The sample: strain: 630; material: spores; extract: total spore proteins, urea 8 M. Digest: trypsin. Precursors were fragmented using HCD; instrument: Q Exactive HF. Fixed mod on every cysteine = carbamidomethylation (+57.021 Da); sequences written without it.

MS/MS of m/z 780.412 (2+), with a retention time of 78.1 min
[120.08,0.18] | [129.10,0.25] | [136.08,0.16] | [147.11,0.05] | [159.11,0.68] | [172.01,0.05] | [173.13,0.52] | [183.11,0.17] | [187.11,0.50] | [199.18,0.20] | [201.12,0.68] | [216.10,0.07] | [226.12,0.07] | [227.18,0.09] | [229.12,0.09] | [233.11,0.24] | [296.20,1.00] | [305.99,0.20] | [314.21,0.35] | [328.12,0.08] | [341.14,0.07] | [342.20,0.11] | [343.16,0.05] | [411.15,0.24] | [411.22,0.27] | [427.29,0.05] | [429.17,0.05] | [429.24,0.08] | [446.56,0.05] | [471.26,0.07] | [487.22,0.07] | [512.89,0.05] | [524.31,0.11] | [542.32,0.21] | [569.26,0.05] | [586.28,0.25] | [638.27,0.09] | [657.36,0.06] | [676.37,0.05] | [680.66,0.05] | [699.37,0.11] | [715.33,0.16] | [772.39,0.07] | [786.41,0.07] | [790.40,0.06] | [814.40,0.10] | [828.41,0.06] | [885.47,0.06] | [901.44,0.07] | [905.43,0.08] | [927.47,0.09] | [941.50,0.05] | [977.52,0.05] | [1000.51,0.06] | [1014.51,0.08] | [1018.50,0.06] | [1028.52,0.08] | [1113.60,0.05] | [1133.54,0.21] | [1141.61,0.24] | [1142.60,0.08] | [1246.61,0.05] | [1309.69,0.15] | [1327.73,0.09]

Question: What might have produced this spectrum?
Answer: {"ISILDIDNKEVSVD": "99%"}

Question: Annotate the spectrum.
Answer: 296.20 is b3-H2O, 201.12 is b2, 159.11 is int(VS-CO), 173.13 is a2, 187.11 is int(VS), 314.21 is b3, 1141.61 is b10, 233.11 is y2, 1133.54 is y10, 542.32 is b5, 199.18 is int(IL-CO), 183.11 is b2-H2O, 1309.69 is b12-H2O, 342.20 is int(ILD), 524.31 is b5-H2O, 1327.73 is b12, 227.18 is int(IL), 229.12 is int(LD), 905.43 is y8, 429.24 is int(SILD), 471.26 is int(IDNK), 772.39 is y7-H2O, 790.40 is y7, 1000.51 is y9-H2O, 1018.50 is y9, 427.29 is b4, 1246.61 is y11, 343.16 is int(IDN)

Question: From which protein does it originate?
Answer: tRNA-binding protein (CD630_23920, Q181X8), residues 221 to 234.

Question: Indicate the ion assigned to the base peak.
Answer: The signal at m/z 296.20 is annotated b3-H2O: the first 3 residues (ISI), charge 1+ after loss of water.